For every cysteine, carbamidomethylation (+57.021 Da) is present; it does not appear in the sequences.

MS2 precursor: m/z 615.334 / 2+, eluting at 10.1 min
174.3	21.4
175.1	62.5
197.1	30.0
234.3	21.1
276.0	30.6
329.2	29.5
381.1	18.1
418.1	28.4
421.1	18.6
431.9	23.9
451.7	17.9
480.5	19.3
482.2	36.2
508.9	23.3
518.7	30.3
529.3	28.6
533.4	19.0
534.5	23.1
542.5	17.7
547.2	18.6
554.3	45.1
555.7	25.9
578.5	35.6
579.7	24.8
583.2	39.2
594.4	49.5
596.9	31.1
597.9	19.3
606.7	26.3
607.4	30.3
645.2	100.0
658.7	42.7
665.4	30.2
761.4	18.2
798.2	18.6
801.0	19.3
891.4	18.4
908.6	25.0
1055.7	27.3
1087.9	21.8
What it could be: {"GRDILKENER": 0.95}
Mods: none; Molecular formula: C50H88N18O18; Intensity explained: 28%; Cleavages seen: 5 of 9; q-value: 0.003; From protein: Contactin-4 (CNTN4, Q8IWV2); Protein positions: 444-453; Precursor neutral mass: 1228.653 Da; Residues whose order the peaks leave open: G1-R2, I4-K6, N8-E9
Fragment ions: y1 175.1; b2-NH3 197.1; b3 329.2; y3 418.1; y8^2 508.9; y4-H2O 529.3; y4 547.2; prec-H2O^2 606.7; b6-H2O 665.4; b8-H2O 908.6; b9 1055.7

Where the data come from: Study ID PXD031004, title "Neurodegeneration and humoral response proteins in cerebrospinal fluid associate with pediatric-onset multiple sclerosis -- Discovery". Species of origin: Homo sapiens. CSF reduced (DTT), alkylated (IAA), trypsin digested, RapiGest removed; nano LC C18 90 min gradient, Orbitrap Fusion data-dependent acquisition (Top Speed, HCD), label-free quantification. Sample conditions: material: cerebrospinal fluid; time: first demyelinating attack. Digest: trypsin. MS instrument: Orbitrap Fusion. Fragments were measured at unit resolution, so match them within 0.5 m/z.